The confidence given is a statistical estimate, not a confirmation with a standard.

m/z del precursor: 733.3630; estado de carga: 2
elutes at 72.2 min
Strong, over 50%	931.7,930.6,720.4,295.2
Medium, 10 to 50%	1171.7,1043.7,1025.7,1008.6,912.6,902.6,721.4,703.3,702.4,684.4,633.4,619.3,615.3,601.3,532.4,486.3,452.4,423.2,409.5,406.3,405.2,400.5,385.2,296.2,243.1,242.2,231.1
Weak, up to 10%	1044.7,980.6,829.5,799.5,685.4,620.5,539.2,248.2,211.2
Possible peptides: {"TPTADFSPILQFE": 0.99}
PTMs: none | Molecular formula: C68H100N14O22 | Mass error: -1.5 ppm | Explained intensity: 62% | Bonds covered: 6 of 12 | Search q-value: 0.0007 | Measured neutral mass: 1464.711 Da | Residues whose order the peaks leave open: T1-D5, P8-I9, F12-E13
Fragment matches: 295.2 -> y2, 423.2 -> y3, 980.6 -> y8, 486.3 -> b5, 633.4 -> b6, 720.4 -> b7, 930.6 -> b9, 1043.7 -> b10, 1171.7 -> b11, 615.3 -> b6-18, 702.4 -> b7-18, 799.5 -> b8-18, 912.6 -> b9-18, 1025.7 -> b10-18, 902.6 -> a9, 703.3 -> b7-18 M+1, 721.4 -> b7 M+1, 931.7 -> b9 M+1, 1044.7 -> b10 M+1

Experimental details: Taxonomy: Arabidopsis thaliana. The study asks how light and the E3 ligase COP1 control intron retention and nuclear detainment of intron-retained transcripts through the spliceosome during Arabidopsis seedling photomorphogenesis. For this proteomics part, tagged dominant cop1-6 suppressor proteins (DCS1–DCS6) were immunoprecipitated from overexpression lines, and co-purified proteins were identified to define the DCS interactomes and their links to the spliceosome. Sample conditions: genotype: DCS4 overexpression (Flag tag); treatment: immunoprecipitation bait DCS4 (Flag tag). Proteins were digested with trypsin. Peptides were fragmented with HCD and the spectra were recorded on Orbitrap Fusion. Fragment tolerance: 0.5 m/z.